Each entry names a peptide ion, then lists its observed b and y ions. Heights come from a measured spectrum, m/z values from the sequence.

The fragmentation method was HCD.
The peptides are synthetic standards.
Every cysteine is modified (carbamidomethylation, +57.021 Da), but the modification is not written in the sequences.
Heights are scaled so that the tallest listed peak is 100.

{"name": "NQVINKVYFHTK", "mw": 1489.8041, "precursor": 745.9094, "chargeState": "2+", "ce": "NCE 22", "data": [[147.113, 9, "y1"], [243.109, 98, "b2"], [248.160, 48, "y2"], [342.177, 100, "b3"], [385.219, 40, "y3"], [455.261, 29, "b4"], [532.288, 23, "y4"], [569.304, 10, "b5"], [622.333, 37, "b10++"], [624.859, 40, "y10++"], [672.857, 95, "b11++"], [695.351, 51, "y5"], [794.420, 33, "y6"], [796.468, 29, "b7"], [922.515, 11, "y7"], [959.531, 21, "b8"], [1036.557, 55, "y8"], [1106.599, 19, "b9"], [1149.641, 78, "y9"], [1243.658, 26, "b10"], [1248.710, 38, "y10"]]}

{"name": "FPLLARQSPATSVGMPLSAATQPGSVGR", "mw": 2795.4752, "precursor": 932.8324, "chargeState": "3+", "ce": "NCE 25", "data": [[175.119, 5, "y1"], [232.140, 4, "y2"], [245.128, 6, "b2"], [475.262, 4, "y5"], [541.311, 4, "b10++"], [572.309, 60, "y12++"], [572.315, 60, "y6"], [591.835, 7, "b11++"], [620.836, 46, "y13++"], [635.351, 17, "b12++"], [684.885, 6, "b13++"], [700.374, 14, "y7"], [713.396, 57, "b14++"], [778.916, 13, "b15++"], [801.421, 26, "y8"], [827.443, 12, "b16++"], [872.458, 35, "y9"], [883.985, 5, "b17++"], [913.525, 11, "b8"], [942.486, 5, "y20++"], [943.496, 27, "y10"], [998.538, 7, "b20++"], [1030.528, 37, "y11"], [1113.091, 3, "b22++"], [1143.612, 12, "y12"], [1182.663, 5, "b11"], [1240.664, 100, "y13"], [1311.689, 4, "b27++"], [1368.763, 9, "b13"], [1371.705, 4, "y14"], [1425.785, 10, "b14"], [1428.726, 18, "y15"], [1556.825, 42, "b15"]]}

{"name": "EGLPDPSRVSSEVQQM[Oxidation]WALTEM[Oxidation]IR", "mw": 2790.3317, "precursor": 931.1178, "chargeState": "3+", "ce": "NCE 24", "data": [[175.119, 23, "y1"], [187.071, 19, "b2"], [300.155, 14, "b3"], [435.238, 21, "y3"], [564.281, 26, "y4"], [591.786, 27, "y9++"], [627.802, 20, "b12++"], [655.815, 34, "y10++"], [665.329, 100, "y5"], [677.336, 15, "b13++"], [741.365, 14, "b14++"], [778.413, 83, "y6"], [805.394, 33, "b15++"], [849.450, 100, "y7"], [852.421, 12, "b8"], [877.416, 15, "y14++"], [878.912, 55, "b16++"], [971.952, 19, "b17++"], [1007.470, 35, "b18++"], [1035.529, 76, "y8"], [1038.521, 18, "b10"], [1064.012, 18, "b19++"], [1125.553, 14, "b11"], [1140.559, 33, "y19++"], [1182.565, 56, "y9"], [1246.599, 44, "y21++"], [1254.596, 30, "b12"], [1310.623, 25, "y10"], [1353.664, 52, "b13"], [1438.682, 23, "y11"], [1481.723, 28, "b14"]]}

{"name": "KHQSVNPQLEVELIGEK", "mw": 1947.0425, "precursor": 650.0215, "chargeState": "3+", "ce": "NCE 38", "data": [[147.113, 42, "y1"], [266.161, 28, "b2"], [276.155, 5, "y2"], [333.177, 92, "y3"], [394.220, 17, "b3"], [396.212, 20, "b7++"], [446.261, 68, "y4"], [460.241, 12, "b8++"], [481.252, 7, "b4"], [516.783, 6, "b9++"], [559.345, 43, "y5"], [580.320, 32, "b5"], [581.304, 13, "b10++"], [627.851, 5, "y11++"], [688.388, 40, "y6"], [694.363, 100, "b6"], [695.360, 32, "b12++"], [787.456, 50, "y7"], [808.444, 5, "b14++"], [916.499, 55, "y8"], [919.474, 15, "b8"], [1029.583, 51, "y9"], [1157.641, 5, "y10"], [1254.694, 4, "y11"]]}

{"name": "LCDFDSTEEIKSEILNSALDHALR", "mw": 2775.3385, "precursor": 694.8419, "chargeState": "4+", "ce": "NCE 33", "data": [[175.119, 63, "y1"], [248.653, 21, "y4++"], [274.122, 91, "b2"], [288.203, 23, "y2"], [306.167, 15, "y5++"], [359.240, 18, "y3"], [362.709, 29, "y6++"], [389.149, 39, "b3"], [398.227, 11, "y7++"], [441.743, 22, "y8++"], [496.299, 100, "y4"], [498.765, 31, "y9++"], [555.307, 31, "y10++"], [611.326, 87, "y5"], [676.370, 22, "y12++"], [709.374, 31, "y19+++"], [719.886, 35, "y13++"], [724.410, 92, "y6"], [747.717, 33, "y20+++"], [783.934, 41, "y14++"], [795.447, 64, "y7"], [796.740, 27, "y21+++"], [835.082, 51, "y22+++"], [882.479, 82, "y8"], [888.425, 37, "y23+++"], [904.997, 17, "y16++"], [969.518, 21, "y17++"], [996.522, 98, "y9"], [1020.042, 22, "y18++"], [1063.558, 36, "y19++"], [1109.606, 40, "y10"], [1121.072, 24, "y20++"], [1438.765, 19, "y13"]]}